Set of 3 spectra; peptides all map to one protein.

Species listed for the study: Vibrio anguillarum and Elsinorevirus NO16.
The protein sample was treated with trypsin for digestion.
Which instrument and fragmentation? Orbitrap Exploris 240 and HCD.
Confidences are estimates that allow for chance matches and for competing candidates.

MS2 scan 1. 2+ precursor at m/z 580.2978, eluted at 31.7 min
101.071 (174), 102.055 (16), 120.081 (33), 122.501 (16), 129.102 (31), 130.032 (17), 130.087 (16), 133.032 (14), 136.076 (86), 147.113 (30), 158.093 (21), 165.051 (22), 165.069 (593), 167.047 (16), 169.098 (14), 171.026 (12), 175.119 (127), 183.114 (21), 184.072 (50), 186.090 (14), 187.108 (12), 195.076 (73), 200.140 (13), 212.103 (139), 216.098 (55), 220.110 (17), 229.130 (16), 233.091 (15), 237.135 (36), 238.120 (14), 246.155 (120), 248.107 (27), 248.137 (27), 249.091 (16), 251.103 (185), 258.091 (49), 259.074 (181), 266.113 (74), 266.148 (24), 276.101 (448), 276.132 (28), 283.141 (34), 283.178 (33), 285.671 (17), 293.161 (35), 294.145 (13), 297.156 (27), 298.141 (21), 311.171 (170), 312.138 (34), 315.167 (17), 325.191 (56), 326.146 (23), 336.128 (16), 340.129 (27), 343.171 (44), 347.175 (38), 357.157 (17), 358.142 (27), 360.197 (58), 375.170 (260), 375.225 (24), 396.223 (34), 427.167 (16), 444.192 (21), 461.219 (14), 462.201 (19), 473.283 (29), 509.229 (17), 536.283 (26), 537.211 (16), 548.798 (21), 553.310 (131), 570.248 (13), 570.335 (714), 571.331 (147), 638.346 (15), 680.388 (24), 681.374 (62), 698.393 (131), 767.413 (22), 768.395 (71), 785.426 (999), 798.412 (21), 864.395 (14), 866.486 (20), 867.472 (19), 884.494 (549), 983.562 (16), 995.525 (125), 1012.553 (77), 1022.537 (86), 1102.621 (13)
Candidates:
- M[Oxidation]QVSQPLNAR (confidence 0.99)
Fragment ions: 101.071 -> immonium Q, 158.093 -> y1-NH3, 169.098 -> int VS-H2O, 175.119 -> y1, 187.108 -> int VS, 212.103 -> b2-CH4SO, 216.098 -> int SQ, 229.130 -> y2-NH3, 246.155 -> y2, 248.107 -> a2, 258.091 -> b2-H2O, 259.074 -> b2-NH3, 276.101 -> b2, 285.671 -> y5²⁺, 297.156 -> int QVS-H2O, 311.171 -> b3-CH4SO, 315.167 -> int QVS, 343.171 -> y3-NH3, 347.175 -> a3, 357.157 -> b3-H2O, 358.142 -> b3-NH3, 360.197 -> y3, 375.170 -> b3, 396.223 -> int PLNA, 444.192 -> b4-H2O, 462.201 -> b4, 473.283 -> y4, 553.310 -> y5-NH3, 570.335 -> y5, 681.374 -> y6-NH3, 698.393 -> y6, 767.413 -> y7-H2O, 768.395 -> y7-NH3, 785.426 -> y7, 866.486 -> y8-H2O, 867.472 -> y8-NH3, 884.494 -> y8, 995.525 -> y9-NH3, 1012.553 -> y9

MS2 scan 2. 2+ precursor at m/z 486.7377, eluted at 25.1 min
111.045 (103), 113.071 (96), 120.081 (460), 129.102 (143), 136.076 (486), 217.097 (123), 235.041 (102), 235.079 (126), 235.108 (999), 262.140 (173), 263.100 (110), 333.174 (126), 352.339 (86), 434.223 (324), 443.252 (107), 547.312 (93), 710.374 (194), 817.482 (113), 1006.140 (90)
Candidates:
- DFYLTADK (confidence 0.99)
Fragment ions: 120.081 -> immonium F, 129.102 -> y1-H2O, 136.076 -> immonium Y, 235.108 -> a2, 262.140 -> y2, 263.100 -> b2, 333.174 -> y3, 434.223 -> y4, 547.312 -> y5, 710.374 -> y6

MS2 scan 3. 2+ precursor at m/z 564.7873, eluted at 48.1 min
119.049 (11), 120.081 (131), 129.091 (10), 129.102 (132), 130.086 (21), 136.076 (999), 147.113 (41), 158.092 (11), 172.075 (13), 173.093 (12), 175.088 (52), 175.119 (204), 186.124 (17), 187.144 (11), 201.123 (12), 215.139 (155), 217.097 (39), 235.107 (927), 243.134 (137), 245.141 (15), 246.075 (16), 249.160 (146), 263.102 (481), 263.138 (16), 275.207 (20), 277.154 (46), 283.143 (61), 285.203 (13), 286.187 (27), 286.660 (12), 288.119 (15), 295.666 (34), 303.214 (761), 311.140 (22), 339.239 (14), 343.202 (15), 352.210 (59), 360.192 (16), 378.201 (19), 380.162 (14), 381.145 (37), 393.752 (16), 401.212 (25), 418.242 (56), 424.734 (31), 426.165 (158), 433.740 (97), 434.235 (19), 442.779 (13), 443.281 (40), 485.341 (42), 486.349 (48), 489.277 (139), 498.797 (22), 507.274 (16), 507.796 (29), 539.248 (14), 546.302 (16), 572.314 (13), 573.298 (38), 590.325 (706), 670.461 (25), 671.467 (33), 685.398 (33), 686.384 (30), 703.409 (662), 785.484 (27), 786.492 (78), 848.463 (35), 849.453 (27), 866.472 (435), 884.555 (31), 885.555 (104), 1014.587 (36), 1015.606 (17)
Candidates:
- DFYLTADKR (confidence 0.99)
Fragment ions: 120.081 -> immonium F, 136.076 -> immonium Y, 158.092 -> y1-NH3, 173.093 -> int TA, 175.119 -> y1, 187.144 -> int LT-CO, 215.139 -> int LT, 235.107 -> a2, 245.141 -> y4²⁺, 249.160 -> int YL-CO, 263.102 -> b2, 277.154 -> int YL, 283.143 -> int FY-CO, 285.203 -> y2-H2O, 286.187 -> y2-NH3, 286.660 -> y5-H2O²⁺, 288.119 -> int TAD, 295.666 -> y5²⁺, 303.214 -> y2, 311.140 -> int FY, 343.202 -> y6-H2O²⁺, 352.210 -> y6²⁺, 360.192 -> int YLT-H2O, 378.201 -> int YLT, 401.212 -> y3-NH3, 418.242 -> y3, 424.734 -> y7-H2O²⁺, 426.165 -> b3, 433.740 -> y7²⁺, 489.277 -> y4, 507.274 -> y8²⁺, 539.248 -> b4, 572.314 -> y5-H2O, 573.298 -> y5-NH3, 590.325 -> y5, 685.398 -> y6-H2O, 686.384 -> y6-NH3, 703.409 -> y6, 848.463 -> y7-H2O, 849.453 -> y7-NH3, 866.472 -> y7

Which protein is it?
Uncharacterized protein (EAY07_15810, A0AAW4ALW3, Vibrio anguillarum).

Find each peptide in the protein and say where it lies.
MQVSQPLNAR (1-10), DFYLTADK (72-79), DFYLTADKR (72-80).

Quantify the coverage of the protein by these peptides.
Out of 128 residues, 19; that is 15%.